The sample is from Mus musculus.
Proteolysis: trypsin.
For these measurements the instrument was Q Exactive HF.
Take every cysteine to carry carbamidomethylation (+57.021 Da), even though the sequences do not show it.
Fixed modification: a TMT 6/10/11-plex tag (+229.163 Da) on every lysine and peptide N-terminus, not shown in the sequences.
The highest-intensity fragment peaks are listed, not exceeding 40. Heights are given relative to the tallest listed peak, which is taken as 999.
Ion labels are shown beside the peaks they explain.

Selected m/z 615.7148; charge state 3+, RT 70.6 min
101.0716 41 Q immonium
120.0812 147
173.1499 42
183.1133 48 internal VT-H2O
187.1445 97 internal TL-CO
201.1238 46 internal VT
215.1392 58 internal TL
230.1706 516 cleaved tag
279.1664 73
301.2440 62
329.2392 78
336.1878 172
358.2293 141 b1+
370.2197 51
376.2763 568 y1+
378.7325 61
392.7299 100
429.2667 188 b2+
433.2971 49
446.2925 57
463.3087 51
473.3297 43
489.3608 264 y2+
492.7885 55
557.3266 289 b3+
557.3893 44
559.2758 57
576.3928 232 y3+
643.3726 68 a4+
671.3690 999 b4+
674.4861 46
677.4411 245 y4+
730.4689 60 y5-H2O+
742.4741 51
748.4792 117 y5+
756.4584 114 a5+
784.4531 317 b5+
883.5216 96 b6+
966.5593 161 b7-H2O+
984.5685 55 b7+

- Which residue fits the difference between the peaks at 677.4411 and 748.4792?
  Gap 71.0381: alanine (A), residue mass 71.0371.

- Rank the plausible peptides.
  QAQNIVTLATSIK 0.99

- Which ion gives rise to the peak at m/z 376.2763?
  Ion y1+ is the peak at m/z 376.2763: the last residue (K), charge 1+.

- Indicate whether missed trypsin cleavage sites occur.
  No site was missed.

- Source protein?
  Citramalyl-CoA lyase, mitochondrial (Clybl, Q8R4N0), residues 324 to 336 (other genes whose proteins hold it: 1).

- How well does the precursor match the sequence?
  Computed m/z 615.7118, giving +4.8 ppm error.